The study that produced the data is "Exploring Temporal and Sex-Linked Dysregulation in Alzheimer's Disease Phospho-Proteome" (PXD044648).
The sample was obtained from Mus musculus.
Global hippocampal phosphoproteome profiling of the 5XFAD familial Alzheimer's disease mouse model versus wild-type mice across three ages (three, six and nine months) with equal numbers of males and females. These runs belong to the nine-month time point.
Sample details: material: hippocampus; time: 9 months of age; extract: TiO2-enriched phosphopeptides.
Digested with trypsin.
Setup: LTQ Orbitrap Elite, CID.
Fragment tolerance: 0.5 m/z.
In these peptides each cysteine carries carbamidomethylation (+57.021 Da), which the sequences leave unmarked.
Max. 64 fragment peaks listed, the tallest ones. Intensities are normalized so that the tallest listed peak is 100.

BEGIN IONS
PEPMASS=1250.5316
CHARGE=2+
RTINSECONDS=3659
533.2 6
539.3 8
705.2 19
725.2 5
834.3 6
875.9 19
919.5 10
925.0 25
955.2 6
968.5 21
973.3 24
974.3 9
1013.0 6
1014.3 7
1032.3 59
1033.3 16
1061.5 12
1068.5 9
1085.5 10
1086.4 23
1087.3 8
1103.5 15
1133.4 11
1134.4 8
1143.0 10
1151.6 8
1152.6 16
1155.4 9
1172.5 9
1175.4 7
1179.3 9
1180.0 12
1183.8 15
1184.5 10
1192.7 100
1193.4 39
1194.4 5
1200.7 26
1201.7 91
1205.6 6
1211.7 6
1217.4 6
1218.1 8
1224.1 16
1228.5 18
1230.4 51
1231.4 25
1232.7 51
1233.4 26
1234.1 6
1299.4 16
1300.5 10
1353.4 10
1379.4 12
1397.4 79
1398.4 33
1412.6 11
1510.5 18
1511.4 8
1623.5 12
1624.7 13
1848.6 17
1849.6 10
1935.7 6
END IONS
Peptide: QSYGESPQLLS(ph)PTPTEGDQDDR (confident)
Modified residues: phosphorylation on S11; Chemical formula: C100H155N28O45P; Explained intensity: 63%; Backbone bonds with an ion: 13 of 21; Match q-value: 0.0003; Residues the ladder does not order: Q1-S2, G4-E5, P7-Q8, P14-T15, G17-D18, Q19-R22
Fragment annotation:
m/z 533.2: y4
m/z 705.2: y6 +GD
m/z 834.3: y7 +E
m/z 1032.3: y9 +PT
m/z 1133.4: y10 +T
m/z 1230.4: y11 +P
m/z 1397.4: y12 +S(ph)
m/z 1510.5: y13 +L
m/z 1623.5: y14 +L
m/z 1848.6: y16 +PQ
m/z 925.0: y16++
m/z 1935.7: y17 +S
m/z 968.5: y17++
m/z 1061.5: y19++ +GE
m/z 1143.0: y20++ +Y
m/z 1103.5: b10
m/z 1014.3: y9-H2O
m/z 1299.4: y12-H3PO4
m/z 1379.4: y12-H2O
m/z 1412.6: y13-H3PO4
m/z 875.9: y16-H3PO4++
m/z 919.5: y17-H3PO4++
m/z 973.3: b9-NH3
m/z 1085.5: b10-H2O
m/z 1086.4: b10-NH3
m/z 1172.5: b11-H3PO4
m/z 1201.7: prec-H3PO4++
m/z 974.3: b9-NH3 isotope
m/z 1033.3: y9 isotope
m/z 1087.3: b10-NH3 isotope
m/z 1134.4: y10 isotope
m/z 1231.4: y11 isotope
m/z 1300.5: y12-H3PO4 isotope
m/z 1398.4: y12 isotope
m/z 1511.4: y13 isotope
m/z 1624.7: y14 isotope
m/z 1849.6: y16 isotope